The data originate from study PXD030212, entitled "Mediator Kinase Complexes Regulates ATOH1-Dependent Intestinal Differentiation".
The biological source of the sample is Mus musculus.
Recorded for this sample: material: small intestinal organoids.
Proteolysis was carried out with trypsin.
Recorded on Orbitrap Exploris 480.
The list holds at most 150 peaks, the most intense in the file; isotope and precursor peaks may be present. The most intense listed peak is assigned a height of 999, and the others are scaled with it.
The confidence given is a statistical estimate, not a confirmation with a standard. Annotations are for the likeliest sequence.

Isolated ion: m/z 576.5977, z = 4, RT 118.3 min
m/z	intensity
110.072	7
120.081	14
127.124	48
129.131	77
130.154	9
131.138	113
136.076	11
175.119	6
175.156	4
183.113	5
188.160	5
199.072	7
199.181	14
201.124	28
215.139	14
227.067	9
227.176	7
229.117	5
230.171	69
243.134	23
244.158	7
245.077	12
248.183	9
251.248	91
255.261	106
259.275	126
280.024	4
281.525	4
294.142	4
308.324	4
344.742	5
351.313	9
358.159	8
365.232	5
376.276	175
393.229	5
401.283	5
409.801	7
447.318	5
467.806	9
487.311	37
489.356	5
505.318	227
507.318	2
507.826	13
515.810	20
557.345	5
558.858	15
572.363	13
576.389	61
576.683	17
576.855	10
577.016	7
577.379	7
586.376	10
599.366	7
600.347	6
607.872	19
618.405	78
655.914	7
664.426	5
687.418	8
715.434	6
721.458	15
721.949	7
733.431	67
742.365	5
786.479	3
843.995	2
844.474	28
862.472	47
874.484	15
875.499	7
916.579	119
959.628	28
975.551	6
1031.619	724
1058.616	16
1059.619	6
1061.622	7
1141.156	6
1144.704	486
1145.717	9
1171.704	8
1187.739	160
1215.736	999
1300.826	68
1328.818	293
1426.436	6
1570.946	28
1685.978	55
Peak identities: 376.276 y1 +K(+229.16), 505.318 y2 +E, 618.405 y3 +L, 733.431 y4 +D, 862.472 y5 +E, 975.551 y6 +L, 344.742 b2²⁺ +(+229.16)-TK(+229.16), 401.283 b3²⁺ +L, 916.579 b4 +D, 1031.619 b5 +D, 1144.704 b6 +L, 1215.736 b7 +A, 1328.818 b8 +L, 721.458 b9²⁺ +L, 1570.946 b10 +E, 1685.978 b11 +D, 487.311 y2-H2O, 244.158 y2-H2O²⁺, 599.366 b7-H2O²⁺, 655.914 b8-H2O²⁺, 1187.739 a7, 1300.826 a8, 199.181 internal LL-CO, 201.124 internal LD-CO, 215.139 internal LE-CO, 227.067 internal ED-H2O, 227.176 internal LL, 229.117 internal LD, 243.134 internal LE, 245.077 internal ED, 358.159 internal LED, 586.376 internal K(+229.16)LD, 230.171 intact tag, 127.124 tag reporter, 129.131 tag reporter, 131.138 tag reporter, 1145.717 b6 iso1
Ranked matches:
* (+229.16)-TK(+229.16)LDDLALLEDLEK(+229.16), very strong
PTMs: a TMT 6/10/11-plex tag on the N-terminus, a TMT 6/10/11-plex tag on K2 and a TMT 6/10/11-plex tag on K14; Elemental formula: C95[13C]12H182N19[15N]3O32; Monoisotopic mass: 2302.3604 Da; Bond coverage: 12 of 13; Precursor neutral mass: 2302.362 Da; Order taken from the database: T1-K2